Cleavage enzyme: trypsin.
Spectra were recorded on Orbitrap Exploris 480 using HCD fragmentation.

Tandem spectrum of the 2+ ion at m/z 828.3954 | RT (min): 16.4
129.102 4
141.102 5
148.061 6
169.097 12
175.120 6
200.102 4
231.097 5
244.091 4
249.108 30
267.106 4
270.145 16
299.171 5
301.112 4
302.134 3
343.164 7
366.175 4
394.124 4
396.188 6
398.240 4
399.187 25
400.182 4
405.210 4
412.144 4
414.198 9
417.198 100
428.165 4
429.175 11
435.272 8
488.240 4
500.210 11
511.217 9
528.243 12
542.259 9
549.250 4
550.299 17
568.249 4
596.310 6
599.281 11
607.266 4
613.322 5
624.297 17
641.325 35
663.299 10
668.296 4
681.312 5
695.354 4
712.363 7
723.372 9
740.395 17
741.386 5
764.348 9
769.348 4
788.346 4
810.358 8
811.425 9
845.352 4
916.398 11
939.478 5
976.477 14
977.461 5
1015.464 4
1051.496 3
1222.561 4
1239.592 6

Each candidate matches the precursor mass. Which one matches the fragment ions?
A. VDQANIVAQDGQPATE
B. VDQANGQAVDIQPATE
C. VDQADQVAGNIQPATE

Answer: A
Matching b and y ions: 14 for A, 7 for B and 6 for C.

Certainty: high
Ions assigned: 417.20 [y4+]; 641.33 [b6+]; 249.11 [y2+]; 399.19 [y4-H2O+]; 624.30 [b6-NH3+]; 740.40 [b7+]; 270.15 [internal-PAT]; 169.10 [internal-PA]; 528.24 [b5+]; 916.40 [y9+]; 429.18 [internal-DQAN]; 811.43 [b8+]; 723.37 [b7-NH3+]; 511.22 [b5-NH3+]; 414.20 [b4+]; 343.16 [b3+]; 396.19 [b4-H2O+]; 148.06 [y1+]; 1239.59 [b12+]; 299.17 [internal-ANI]; 141.10 [internal-PA-CO]; 939.48 [b9+]; 231.10 [y2-H2O+]; 845.35 [y8+]; 200.10 [internal-QA]; 301.11 [internal-QDG]; 398.24 [internal-ANIV]; 1222.56 [b12-NH3+]; 1015.46 [y10+]; 244.09 [internal-DQ]; 302.13 [y3-H2O+]